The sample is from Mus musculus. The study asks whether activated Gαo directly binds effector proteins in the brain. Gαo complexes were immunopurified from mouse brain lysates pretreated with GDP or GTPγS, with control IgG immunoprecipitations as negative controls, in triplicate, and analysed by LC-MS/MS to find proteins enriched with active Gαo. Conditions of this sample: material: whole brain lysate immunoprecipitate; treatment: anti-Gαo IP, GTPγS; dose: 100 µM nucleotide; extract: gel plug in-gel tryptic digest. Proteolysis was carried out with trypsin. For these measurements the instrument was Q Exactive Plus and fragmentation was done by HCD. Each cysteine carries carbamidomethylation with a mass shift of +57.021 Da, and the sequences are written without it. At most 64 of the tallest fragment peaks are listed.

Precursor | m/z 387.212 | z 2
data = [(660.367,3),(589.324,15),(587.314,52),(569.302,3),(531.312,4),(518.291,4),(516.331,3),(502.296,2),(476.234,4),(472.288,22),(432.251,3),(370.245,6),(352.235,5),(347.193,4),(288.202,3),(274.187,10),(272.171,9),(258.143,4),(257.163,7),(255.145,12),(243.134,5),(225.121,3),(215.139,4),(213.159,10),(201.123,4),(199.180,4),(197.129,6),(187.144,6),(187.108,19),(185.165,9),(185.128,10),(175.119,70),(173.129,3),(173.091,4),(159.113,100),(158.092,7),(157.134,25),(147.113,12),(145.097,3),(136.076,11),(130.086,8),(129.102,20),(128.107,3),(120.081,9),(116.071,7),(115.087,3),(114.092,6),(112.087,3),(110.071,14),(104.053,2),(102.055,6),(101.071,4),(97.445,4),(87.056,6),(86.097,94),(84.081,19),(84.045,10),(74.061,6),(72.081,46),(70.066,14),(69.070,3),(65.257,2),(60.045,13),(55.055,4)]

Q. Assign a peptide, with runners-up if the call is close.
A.
1. SVDSLPR | 85%

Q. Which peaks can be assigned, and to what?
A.
a1	60.045
imm P	70.066
imm V	72.081
imm L/I	86.097
imm R-17	112.087
y1-17	158.092
a2	159.113
internal SL-28	173.129
y1	175.119
b2	187.108
internal SL	201.123
y2-17	255.145
y2	272.171
y4	472.288
y5-18	569.302
y5	587.314

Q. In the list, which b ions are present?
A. b2.